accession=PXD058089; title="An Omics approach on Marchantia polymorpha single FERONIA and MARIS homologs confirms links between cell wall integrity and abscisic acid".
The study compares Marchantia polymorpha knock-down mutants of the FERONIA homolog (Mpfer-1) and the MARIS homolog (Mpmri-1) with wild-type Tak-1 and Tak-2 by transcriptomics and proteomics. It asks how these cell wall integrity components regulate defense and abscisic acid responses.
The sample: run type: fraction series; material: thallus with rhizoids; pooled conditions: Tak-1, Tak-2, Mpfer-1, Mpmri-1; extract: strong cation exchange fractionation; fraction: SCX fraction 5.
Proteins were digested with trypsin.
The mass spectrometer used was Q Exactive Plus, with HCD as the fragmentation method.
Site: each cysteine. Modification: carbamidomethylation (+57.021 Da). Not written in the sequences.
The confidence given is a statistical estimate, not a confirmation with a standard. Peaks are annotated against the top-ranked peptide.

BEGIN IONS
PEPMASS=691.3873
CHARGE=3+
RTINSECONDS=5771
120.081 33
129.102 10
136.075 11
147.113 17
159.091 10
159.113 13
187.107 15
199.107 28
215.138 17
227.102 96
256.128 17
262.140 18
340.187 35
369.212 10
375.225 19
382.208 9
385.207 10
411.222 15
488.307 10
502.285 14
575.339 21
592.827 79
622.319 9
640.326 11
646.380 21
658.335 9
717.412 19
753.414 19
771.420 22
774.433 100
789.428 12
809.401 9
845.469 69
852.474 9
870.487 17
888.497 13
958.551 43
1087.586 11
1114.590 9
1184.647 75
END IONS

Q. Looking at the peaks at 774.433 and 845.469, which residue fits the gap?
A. The separation is 71.036, consistent with alanine (A) at residue mass 71.037.

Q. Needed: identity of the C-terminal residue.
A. Lysine (K)

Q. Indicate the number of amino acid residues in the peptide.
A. Its length is 21 residues.

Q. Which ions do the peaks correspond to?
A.
* 129.10 = y1-18
* 147.11 = y1
* 159.11 = a2
* 187.11 = b2
* 199.11 = PE-28 internal
* 215.14 = TL internal
* 227.10 = PE internal
* 256.13 = b3-18
* 262.14 = y2
* 340.19 = PEL internal
* 369.21 = b4-18
* 375.23 = y3
* 411.22 = PELA internal
* 488.31 = y4
* 575.34 = y5
* 592.83 = y12(2+)
* 646.38 = y6
* 658.34 = b7-18
* 717.41 = y7
* 771.42 = b8-18
* 774.43 = y8
* 789.43 = b8
* 845.47 = y9
* 870.49 = b9-18
* 888.50 = b9
* 958.55 = y10
* 1087.59 = y11
* 1114.59 = b11
* 1184.65 = y12

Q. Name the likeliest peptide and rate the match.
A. VSSISTTLVPELAGAASILDK - 0.99

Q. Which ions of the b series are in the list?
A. b2, b8, b9 and b11.

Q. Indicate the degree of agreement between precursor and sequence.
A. The m/z should be 691.3877 in theory, so the error is -0.6 ppm.

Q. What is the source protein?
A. Kinesin-like calmodulin-binding protein (AXG93_4225s1170, A0A176WSK4), residues 212 to 232.

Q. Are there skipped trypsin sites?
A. None.